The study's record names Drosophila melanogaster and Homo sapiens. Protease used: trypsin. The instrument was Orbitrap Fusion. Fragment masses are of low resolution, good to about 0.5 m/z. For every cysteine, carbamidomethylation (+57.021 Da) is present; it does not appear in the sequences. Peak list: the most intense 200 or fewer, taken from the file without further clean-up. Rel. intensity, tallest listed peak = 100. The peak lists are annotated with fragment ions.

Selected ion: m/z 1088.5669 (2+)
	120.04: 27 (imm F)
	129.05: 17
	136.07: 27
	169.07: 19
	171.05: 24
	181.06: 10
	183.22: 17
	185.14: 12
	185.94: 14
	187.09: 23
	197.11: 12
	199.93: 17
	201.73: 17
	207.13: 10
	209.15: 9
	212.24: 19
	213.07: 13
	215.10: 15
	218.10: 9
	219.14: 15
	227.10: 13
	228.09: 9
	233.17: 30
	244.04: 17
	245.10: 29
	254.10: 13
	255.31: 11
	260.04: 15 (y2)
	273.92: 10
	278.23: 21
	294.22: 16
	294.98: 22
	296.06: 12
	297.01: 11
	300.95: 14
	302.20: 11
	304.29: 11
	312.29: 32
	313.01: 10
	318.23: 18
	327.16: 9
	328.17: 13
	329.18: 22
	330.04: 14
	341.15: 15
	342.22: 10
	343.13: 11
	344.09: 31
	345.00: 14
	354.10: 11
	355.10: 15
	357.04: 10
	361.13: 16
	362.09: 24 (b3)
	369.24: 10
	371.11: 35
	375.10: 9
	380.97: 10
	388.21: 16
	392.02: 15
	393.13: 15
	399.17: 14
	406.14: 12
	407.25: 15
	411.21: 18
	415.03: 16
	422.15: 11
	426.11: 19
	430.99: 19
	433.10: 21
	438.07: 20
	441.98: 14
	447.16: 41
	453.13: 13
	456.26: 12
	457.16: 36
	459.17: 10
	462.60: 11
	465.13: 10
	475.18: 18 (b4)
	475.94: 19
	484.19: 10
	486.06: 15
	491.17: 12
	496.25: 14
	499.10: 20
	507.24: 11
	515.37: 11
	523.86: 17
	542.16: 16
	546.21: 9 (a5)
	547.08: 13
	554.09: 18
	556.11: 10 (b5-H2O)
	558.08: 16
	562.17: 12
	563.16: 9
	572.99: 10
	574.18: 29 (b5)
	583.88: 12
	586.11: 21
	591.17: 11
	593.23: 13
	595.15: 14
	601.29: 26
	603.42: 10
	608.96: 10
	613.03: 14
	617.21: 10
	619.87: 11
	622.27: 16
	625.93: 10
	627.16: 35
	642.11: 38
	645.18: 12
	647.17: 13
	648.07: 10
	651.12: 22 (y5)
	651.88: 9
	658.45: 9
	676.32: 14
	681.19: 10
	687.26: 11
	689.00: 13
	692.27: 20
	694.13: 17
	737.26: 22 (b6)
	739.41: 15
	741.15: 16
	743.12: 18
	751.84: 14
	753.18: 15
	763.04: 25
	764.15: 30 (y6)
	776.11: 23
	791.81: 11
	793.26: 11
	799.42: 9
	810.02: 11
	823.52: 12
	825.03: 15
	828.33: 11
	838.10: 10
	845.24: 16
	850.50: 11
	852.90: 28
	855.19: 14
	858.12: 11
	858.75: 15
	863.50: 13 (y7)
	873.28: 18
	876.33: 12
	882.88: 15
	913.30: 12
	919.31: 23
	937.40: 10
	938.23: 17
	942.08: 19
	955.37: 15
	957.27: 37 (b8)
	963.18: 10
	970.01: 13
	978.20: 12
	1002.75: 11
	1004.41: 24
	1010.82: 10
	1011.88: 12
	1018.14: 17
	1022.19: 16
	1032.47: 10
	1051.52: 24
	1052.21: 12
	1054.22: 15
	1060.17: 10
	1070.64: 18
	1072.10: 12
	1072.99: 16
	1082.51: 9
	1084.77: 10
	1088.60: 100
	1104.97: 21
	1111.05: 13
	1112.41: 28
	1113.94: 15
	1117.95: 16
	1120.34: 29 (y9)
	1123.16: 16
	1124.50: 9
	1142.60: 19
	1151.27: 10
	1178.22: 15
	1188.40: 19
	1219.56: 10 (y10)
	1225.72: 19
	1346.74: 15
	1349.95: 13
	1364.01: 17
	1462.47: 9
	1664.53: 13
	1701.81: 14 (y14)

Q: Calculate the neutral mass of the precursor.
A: (m/z − 1.00728) × 2 = 2175.119 Da.

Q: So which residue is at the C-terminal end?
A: Lysine [K].

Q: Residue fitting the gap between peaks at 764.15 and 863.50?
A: It works out to 99.35, which fits valine (V) (residue mass 99.07).

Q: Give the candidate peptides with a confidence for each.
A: YPTIVYGYVEQVIFDELK - strong